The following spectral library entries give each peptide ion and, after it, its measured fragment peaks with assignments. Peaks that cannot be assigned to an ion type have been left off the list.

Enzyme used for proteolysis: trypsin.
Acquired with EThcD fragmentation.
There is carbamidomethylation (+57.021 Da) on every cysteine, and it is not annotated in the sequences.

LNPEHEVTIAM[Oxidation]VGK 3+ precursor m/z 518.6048
663.839(1.00) y12^2+,
712.859(0.90) c13^2+,
228.134(0.51) b2,
1121.594(0.42) c10,
737.357(0.37) c6,
608.314(0.29) c5,
818.456(0.27) z8,
947.498(0.26) z9,
836.423(0.23) c7,
618.340(0.22) z6,
937.474(0.20) c8,
471.256(0.20) c4,
1268.631(0.20) c11,
1084.558(0.19) z10,
1050.556(0.19) c9,
719.388(0.19) z7,
1214.598(0.16) z11 13C,
521.275(0.16) y5,
1367.692(0.11) c12,
1213.604(0.11) z11,
204.133(0.10) y2,
1086.558(0.10) b10-H2O
How sure: confident